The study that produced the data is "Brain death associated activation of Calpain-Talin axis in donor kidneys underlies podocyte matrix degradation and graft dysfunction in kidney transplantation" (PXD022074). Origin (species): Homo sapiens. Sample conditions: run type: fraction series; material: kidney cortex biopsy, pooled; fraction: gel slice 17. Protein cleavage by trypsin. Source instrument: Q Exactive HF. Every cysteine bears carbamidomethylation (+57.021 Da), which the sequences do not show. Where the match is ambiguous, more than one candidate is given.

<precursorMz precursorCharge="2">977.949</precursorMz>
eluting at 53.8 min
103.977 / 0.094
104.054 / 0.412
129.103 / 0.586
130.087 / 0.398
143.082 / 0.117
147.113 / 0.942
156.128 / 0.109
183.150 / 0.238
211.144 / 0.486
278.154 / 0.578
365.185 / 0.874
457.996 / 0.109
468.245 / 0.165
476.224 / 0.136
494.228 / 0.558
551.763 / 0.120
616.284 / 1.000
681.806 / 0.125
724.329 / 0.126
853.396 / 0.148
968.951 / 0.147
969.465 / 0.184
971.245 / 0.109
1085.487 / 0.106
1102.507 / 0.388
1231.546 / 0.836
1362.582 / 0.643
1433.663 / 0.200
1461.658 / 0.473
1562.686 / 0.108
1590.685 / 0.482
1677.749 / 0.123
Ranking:
#1 (+26.02)-LAEQAERYDEMVESMK [moderate, 75%]
Measured neutral mass: 1953.883 Da
Explained peaks:
104.054  immonium M
129.103  y1-H2O
130.087  y1-NH3
147.113  y1
183.150  a2
211.144  b2
278.154  y2
365.185  y3
468.245  b4
476.224  y4-H2O
494.228  y4
551.763  b9^2
616.284  b10^2
681.806  b11^2
724.329  y6
853.396  y7
968.951  precursor-H2O^2
969.465  b8-H2O
1085.487  b9-NH3
1102.507  b9
1231.546  b10
1362.582  b11
1461.658  b12
1590.685  b13
1677.749  b14